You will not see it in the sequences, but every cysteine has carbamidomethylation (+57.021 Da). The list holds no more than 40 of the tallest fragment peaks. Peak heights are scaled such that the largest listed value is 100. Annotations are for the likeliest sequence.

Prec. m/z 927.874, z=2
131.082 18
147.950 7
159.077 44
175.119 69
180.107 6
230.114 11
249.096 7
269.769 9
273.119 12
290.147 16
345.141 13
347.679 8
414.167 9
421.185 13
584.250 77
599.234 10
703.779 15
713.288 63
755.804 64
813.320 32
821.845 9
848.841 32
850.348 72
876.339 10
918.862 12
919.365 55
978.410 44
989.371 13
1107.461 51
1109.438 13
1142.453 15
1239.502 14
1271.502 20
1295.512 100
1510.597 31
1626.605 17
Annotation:
131.082,a2
159.077,b2
175.119,y1
230.114,b3
273.119,y2-NH3
290.147,y2
345.141,b4
414.167,b5-H2O
421.185,y3
584.250,y4
599.234,b7-H2O
703.779,y11-NH3^2+
713.288,y5
755.804,y12^2+
813.320,y13^2+
848.841,y14^2+
850.348,y6
918.862,parent-H2O^2+
919.365,parent-NH3^2+
978.410,y7
1107.461,y8
1142.453,b11
1271.502,b12
1295.512,y10
1510.597,y12
First choice: SAADSQGMEQHEYMDR (confidence 99%)
PTMs: none | Theoretical neutral mass: 1853.7309 Da | Matched intensity: 89% | Backbone bonds with an ion: 12 of 15 | Source protein: Ragulator complex protein LAMTOR1 (LAMTOR1, Q6IAA8) | Species: Homo sapiens | Measured neutral mass: 1853.733 Da | Order taken from the database: S1-A2, S5-Q6, G7-M8

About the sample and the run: The sample material stems from Homo sapiens. Recorded for this sample: material: peripheral blood mononuclear cell nuclear extract; treatment: none (nuclear proteome); extract: nuclear extract, FASP digest; method: label-free, SAX fractionation; fraction: SAX pH 5. Peptides were fragmented with HCD.